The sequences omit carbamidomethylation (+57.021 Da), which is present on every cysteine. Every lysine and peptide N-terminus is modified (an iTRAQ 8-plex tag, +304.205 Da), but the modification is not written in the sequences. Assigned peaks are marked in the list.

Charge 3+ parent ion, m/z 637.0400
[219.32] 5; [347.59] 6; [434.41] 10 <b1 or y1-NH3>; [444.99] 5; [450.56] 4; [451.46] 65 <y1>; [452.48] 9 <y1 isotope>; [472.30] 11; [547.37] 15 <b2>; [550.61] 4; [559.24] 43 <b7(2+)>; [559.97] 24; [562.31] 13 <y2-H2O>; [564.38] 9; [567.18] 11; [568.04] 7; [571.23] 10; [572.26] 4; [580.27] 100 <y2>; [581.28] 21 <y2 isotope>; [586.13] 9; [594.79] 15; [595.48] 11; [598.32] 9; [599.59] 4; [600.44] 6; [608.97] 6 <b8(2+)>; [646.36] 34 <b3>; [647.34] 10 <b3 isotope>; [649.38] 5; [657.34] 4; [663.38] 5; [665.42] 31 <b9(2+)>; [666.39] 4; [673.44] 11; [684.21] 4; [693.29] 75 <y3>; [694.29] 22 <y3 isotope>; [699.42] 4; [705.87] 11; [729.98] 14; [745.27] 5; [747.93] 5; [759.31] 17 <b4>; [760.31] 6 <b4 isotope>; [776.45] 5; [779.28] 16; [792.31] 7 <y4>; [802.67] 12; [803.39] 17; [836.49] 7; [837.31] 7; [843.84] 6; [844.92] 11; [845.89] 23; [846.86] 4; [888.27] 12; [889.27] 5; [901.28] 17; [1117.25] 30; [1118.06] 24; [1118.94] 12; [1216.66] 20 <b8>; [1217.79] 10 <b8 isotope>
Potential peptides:
  EIVLENDVLEK - 99%
Formula: C71[13C]14H145N19[15N]2O27 | Mass error: -2.5 ppm | Explained intensity: 54% | Bond coverage: 7 of 10 | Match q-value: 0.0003 | From protein: E3 ubiquitin-protein ligase listerin (Ltn1, F1M9Q3) | Neutral mass: 1908.098 Da | Residues the ladder does not order: E1-I2, E5-D7

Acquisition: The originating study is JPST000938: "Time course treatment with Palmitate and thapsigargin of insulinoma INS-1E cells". The origin of the sample is Rattus rattus. Recorded for this sample: material: INS-1E insulinoma cells; strain: INS-1E. Proteins were cut into peptides with trypsin. Instrument: LTQ Orbitrap Velos, CID. The fragment scans are low resolution (about ±0.5 m/z).